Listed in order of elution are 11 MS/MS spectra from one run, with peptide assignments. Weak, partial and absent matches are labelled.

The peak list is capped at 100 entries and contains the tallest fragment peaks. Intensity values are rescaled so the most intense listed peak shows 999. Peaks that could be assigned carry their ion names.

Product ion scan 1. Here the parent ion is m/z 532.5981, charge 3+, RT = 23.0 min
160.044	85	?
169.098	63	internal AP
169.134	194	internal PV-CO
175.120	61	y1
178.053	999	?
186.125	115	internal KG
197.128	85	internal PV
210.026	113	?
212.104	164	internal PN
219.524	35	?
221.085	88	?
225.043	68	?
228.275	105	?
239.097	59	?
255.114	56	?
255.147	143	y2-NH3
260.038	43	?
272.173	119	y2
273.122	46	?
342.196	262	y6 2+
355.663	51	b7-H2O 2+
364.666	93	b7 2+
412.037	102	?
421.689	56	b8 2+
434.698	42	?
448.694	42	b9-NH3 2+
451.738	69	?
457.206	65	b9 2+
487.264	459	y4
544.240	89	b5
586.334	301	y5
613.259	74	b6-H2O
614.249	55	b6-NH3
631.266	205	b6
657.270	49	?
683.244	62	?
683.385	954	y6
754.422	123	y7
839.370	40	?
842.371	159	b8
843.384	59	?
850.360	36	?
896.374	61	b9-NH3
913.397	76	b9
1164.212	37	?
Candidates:
* [+57.0215]-GEKGDSPNAPVSQPR | 40%
* GE[+57.0215]KGDSPNAPVSQPR | 10%
* GEKGD[+57.0215]SPNAPVSQPR | 10%
* GEK[+57.0215]GDSPNAPVSQPR | 5%
These differ only in where the modification sits.

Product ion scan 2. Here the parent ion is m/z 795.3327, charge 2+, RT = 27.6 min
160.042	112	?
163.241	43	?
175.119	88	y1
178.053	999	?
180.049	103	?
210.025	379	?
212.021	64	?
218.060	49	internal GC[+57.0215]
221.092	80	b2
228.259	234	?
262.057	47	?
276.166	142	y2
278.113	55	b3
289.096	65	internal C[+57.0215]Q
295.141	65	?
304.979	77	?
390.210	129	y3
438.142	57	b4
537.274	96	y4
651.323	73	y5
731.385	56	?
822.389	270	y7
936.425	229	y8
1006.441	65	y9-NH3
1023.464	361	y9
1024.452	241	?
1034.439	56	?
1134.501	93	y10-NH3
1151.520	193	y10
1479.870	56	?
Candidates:
* YGGC[+57.0215]QSNGNNFNTR as its M+1 isotope | 99%
PTMs: carbamidomethylation on C4 | Elemental formula: C63H93N23O24S | Bond coverage: 11 of 13

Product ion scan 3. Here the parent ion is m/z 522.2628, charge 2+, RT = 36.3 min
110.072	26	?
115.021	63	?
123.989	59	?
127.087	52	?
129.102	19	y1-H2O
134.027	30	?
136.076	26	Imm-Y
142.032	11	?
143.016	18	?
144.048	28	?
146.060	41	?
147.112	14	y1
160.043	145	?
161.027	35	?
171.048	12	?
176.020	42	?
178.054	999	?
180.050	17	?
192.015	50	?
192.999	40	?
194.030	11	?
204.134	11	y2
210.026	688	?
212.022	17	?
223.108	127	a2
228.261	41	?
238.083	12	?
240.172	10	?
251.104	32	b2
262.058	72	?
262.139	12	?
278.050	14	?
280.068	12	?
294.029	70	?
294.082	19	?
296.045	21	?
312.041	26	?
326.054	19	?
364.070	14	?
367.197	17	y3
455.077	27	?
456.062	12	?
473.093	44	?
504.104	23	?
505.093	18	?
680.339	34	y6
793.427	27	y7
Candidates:
* SYLANQYGK | 70%

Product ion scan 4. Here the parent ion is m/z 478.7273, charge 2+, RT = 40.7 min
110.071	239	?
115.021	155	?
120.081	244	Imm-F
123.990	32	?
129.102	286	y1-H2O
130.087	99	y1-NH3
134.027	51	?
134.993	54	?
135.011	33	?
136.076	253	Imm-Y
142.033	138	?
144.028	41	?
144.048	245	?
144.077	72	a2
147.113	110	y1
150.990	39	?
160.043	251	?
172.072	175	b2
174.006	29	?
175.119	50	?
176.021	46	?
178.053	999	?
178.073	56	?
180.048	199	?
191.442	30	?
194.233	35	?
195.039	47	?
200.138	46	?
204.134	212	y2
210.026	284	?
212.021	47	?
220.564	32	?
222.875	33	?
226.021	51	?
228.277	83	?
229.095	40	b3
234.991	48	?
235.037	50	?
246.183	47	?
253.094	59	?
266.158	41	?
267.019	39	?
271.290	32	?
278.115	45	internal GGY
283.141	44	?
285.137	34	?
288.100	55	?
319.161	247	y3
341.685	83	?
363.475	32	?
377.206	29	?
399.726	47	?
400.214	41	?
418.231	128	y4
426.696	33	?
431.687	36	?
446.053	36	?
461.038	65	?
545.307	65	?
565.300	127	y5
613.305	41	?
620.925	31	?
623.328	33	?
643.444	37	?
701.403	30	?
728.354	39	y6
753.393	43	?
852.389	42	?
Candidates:
* NGGYFVN[+0.9840]GK | 99%
PTMs: deamidation on N7 | Elemental formula: C43H61N11O14 | Bond coverage: 7 of 8

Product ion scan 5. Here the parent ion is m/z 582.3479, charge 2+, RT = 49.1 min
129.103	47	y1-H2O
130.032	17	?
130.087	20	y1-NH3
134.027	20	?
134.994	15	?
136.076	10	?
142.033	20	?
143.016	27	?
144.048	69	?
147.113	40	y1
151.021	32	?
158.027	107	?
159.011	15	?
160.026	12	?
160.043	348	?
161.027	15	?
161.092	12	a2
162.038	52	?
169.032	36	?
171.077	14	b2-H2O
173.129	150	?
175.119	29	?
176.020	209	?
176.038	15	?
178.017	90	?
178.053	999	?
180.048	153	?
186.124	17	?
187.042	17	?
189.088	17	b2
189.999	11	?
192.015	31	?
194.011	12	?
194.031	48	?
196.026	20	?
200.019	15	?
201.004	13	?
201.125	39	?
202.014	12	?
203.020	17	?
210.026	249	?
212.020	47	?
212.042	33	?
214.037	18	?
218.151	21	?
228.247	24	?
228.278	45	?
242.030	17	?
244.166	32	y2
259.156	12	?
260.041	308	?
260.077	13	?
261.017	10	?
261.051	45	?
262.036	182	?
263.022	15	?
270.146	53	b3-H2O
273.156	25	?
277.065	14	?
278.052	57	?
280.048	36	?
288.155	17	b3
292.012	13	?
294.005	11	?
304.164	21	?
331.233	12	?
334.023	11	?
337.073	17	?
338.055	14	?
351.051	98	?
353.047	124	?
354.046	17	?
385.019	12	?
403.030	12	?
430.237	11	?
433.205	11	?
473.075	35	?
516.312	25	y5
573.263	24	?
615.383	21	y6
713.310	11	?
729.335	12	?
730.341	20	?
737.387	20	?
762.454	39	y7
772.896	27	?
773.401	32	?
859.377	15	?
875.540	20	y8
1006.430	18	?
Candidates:
* TSVLFVSGKPK as its M+1 isotope | 90%
PTMs: none | Elemental formula: C54H91N13O15 | Bond coverage: 7 of 10

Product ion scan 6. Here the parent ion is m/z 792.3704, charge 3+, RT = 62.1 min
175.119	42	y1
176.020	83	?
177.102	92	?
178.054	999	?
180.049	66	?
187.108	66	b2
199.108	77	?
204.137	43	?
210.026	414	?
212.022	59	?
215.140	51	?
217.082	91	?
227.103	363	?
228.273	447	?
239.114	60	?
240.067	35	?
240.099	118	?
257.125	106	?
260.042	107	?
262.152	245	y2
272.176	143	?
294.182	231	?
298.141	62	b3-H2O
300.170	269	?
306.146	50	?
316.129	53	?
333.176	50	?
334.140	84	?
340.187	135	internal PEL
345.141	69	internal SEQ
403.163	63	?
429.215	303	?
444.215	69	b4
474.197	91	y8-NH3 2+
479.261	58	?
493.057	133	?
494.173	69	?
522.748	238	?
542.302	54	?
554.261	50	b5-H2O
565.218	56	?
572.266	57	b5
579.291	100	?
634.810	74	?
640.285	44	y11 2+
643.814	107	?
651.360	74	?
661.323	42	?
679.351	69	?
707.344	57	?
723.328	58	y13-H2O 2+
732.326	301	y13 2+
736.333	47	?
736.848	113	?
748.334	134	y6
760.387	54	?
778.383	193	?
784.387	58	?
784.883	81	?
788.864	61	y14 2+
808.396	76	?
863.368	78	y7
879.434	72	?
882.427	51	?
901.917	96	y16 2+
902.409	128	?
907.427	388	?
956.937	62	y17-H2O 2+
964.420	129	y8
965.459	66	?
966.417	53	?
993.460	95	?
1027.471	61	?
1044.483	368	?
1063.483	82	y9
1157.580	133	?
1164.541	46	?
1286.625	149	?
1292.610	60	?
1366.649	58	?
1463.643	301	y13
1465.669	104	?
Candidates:
* VSEQQPELPSSEVTDSHFDSR as its M+1 isotope | 99%
PTMs: none | Elemental formula: C99H152N28O40 | Bond coverage: 12 of 20

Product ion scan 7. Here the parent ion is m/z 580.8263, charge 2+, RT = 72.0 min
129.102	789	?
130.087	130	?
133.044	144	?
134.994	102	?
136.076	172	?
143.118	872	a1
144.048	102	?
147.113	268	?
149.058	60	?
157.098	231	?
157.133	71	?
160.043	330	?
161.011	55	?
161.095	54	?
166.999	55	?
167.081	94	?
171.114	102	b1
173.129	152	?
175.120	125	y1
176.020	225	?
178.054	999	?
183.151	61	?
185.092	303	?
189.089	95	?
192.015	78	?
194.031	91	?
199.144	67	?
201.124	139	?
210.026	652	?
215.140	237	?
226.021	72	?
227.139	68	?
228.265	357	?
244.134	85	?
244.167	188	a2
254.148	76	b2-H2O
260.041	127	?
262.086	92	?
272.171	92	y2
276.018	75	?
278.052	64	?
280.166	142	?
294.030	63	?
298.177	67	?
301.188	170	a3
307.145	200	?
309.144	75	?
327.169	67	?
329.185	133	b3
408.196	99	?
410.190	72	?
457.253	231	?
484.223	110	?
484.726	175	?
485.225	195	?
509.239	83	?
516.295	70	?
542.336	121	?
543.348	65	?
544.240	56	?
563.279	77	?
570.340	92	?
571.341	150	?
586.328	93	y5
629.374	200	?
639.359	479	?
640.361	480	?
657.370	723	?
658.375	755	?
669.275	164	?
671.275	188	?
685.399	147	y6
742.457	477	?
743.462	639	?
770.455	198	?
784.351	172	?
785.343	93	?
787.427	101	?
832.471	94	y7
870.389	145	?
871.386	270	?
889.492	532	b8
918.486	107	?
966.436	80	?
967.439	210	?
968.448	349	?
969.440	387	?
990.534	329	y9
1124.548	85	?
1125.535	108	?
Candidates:
* [+57.0215]-ITGFVNVTPR | 75%

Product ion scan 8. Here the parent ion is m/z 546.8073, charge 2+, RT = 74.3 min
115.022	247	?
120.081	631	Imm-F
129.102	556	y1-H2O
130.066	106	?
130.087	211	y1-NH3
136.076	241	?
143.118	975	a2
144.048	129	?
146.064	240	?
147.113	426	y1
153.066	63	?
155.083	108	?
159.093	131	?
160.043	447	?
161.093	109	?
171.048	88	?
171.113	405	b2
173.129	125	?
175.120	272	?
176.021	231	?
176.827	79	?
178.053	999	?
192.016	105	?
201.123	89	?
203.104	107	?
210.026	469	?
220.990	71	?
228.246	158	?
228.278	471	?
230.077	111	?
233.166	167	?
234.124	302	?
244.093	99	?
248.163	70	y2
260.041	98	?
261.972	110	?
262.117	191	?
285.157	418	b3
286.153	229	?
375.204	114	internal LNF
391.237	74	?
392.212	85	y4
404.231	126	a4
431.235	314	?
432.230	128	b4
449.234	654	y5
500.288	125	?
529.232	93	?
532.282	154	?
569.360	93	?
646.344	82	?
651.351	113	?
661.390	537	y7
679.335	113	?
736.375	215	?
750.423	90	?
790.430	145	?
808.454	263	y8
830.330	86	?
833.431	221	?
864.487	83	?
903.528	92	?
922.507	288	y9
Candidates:
* GLNFIVGGSTK | 99%
PTMs: none | Elemental formula: C49H81N13O15 | Bond coverage: 7 of 10

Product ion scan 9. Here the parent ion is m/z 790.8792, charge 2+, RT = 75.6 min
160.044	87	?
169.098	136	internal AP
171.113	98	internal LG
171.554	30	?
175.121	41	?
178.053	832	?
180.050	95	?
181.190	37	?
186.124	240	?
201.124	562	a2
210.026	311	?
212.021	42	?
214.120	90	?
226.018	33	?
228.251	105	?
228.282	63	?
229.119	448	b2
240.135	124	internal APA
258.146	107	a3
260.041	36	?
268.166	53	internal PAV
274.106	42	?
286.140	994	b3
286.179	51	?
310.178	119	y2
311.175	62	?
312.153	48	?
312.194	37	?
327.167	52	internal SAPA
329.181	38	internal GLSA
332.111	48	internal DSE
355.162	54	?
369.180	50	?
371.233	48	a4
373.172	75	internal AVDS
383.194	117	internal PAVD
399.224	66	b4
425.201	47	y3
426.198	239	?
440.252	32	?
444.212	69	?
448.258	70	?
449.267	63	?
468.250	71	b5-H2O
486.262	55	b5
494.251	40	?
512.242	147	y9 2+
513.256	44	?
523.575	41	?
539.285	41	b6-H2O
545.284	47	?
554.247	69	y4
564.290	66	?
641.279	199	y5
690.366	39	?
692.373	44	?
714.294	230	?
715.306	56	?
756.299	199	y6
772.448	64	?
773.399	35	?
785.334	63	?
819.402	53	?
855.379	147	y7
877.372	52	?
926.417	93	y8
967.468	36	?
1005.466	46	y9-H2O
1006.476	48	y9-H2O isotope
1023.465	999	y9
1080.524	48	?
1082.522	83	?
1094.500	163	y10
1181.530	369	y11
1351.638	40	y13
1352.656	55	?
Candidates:
* DLGLSAPAVDSEDYK as its M+1 isotope | 99%
PTMs: none | Elemental formula: C68H106N16O27 | Bond coverage: 12 of 14

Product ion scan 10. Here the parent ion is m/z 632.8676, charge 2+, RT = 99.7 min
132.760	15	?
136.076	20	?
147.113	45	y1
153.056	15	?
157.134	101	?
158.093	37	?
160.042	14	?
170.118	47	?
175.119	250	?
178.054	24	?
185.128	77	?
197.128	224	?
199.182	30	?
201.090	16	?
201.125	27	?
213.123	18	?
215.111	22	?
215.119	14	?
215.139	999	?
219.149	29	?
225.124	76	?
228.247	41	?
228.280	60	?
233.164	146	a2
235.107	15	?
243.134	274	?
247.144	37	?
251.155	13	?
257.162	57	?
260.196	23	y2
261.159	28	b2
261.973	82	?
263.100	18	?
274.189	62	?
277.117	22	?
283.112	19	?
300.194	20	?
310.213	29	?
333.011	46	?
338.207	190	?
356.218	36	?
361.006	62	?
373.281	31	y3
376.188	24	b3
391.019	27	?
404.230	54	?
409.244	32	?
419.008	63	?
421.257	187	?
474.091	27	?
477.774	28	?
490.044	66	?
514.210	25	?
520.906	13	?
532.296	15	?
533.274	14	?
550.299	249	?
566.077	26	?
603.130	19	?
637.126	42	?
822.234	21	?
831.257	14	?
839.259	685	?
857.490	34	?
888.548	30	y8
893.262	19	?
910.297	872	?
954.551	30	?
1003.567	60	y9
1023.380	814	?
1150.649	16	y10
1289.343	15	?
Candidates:
* LFDSESLVLLK as its M+1 isotope | 50%

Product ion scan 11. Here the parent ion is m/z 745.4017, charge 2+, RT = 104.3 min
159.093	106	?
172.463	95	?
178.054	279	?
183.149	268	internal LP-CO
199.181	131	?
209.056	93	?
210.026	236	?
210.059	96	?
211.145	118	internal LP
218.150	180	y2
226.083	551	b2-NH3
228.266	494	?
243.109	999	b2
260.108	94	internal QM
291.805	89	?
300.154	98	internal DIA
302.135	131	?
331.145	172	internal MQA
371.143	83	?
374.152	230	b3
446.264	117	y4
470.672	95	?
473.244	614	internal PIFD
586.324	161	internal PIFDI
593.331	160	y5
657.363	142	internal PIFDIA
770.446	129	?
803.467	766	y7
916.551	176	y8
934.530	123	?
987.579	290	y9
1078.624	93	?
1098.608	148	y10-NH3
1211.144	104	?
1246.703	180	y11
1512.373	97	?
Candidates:
* NQMQALPIFDIAK as its M+1 isotope | 99%
PTMs: none | Elemental formula: C67H109N17O19S | Bond coverage: 8 of 12

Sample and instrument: Sampled organism(s): Temnothorax nylanderi. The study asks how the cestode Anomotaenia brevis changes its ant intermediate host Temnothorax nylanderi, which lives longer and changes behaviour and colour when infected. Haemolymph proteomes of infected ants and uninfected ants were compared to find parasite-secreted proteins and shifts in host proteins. Haemolymph in ammonium bicarbonate, reduced (DTT), alkylated (iodoacetamide), LysC/trypsin digested, C18 StageTip; nanoLC 50 cm C18, 90 min gradient, Orbitrap Exploris 480 Top20 DDA with HCD. Peptides were generated by digestion with trypsin. Which fragmentation method? HCD.